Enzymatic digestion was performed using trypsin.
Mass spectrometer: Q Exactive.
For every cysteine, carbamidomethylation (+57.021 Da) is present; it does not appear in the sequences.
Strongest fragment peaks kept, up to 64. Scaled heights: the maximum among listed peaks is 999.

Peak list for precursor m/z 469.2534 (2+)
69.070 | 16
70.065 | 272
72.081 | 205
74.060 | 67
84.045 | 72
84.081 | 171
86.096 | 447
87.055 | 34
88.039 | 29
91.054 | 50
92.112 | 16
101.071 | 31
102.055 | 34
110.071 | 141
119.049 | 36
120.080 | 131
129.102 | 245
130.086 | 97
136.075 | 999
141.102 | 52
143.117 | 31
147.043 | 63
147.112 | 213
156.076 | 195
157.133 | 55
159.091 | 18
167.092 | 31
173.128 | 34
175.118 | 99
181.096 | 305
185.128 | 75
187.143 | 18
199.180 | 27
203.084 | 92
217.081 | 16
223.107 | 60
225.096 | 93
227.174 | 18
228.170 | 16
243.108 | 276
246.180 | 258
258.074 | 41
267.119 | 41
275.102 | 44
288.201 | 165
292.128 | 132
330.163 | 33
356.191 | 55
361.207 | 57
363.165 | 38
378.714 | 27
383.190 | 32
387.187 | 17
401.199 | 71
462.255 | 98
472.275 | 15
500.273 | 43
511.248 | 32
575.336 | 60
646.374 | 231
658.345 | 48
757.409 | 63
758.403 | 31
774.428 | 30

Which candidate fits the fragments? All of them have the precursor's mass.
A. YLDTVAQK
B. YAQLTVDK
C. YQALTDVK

C, i.e. YQALTDVK.

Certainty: 0.99
Annotated peaks:
- 147.112: y1
- 246.180: y2
- 361.207: y3
- 462.255: y4
- 575.336: y5
- 646.374: y6
- 774.428: y7
- 292.128: b2
- 363.165: b3
- 129.102: y1-18
- 130.086: y1-17
- 228.170: y2-18
- 757.409: y7-17
- 378.714: y7-18(2+)
- 275.102: b2-17
- 157.133: internal AL-28
- 185.128: internal AL
- 217.081: internal TD
- 330.163: internal LTD
- 401.199: internal ALTD
- 72.081: V immonium
- 74.060: T immonium
- 84.045: Q-17 immonium
- 84.081: K-17 immonium
- 86.096: L/I immonium
- 88.039: D immonium
- 101.071: Q immonium
- 136.075: Y immonium